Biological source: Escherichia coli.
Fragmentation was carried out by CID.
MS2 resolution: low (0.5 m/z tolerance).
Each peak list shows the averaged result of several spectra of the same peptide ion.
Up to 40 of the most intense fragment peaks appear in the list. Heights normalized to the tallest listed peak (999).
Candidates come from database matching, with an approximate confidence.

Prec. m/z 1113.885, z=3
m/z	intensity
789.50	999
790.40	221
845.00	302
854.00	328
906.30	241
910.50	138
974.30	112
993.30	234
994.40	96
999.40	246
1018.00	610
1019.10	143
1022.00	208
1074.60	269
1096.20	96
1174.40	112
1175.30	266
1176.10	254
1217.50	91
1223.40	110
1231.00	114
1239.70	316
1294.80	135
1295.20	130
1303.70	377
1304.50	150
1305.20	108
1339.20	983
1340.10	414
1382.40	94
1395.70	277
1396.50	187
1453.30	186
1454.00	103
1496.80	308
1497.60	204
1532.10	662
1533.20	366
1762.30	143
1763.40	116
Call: YIASDIAQQMALSQIEPEKTESPFASLSER
How sure: 99%
Modified residues: none
Chemical formula: C145H231N37O51S
Intensity explained: 65%
Protein: Response regulator UvrY (uvrY, P0AED5)
Residues: 124-153
Taxon: Escherichia coli
Peak identities:
789.50	999	y14++
790.40	221	?
845.00	302	?
854.00	328	y15++
906.30	241	y8+
910.50	138	y16++
974.30	112	y17++
993.30	234	y9+
994.40	96	y9+ isotope
999.40	246	?
1018.00	610	y18++
1019.10	143	?
1022.00	208	y28+++
1074.60	269	y19++
1096.20	96	?
1174.40	112	b21++
1175.30	266	?
1176.10	254	?
1217.50	91	b22++
1223.40	110	y11+
1231.00	114	?
1239.70	316	y22++
1294.80	135	y23-H2O++
1295.20	130	?
1303.70	377	y23++
1304.50	150	?
1305.20	108	?
1339.20	983	y24++
1340.10	414	?
1382.40	94	?
1395.70	277	y25++
1396.50	187	?
1453.30	186	y26++
1454.00	103	?
1496.80	308	y27++
1497.60	204	?
1532.10	662	y28++
1533.20	366	?
1762.30	143	?
1763.40	116	?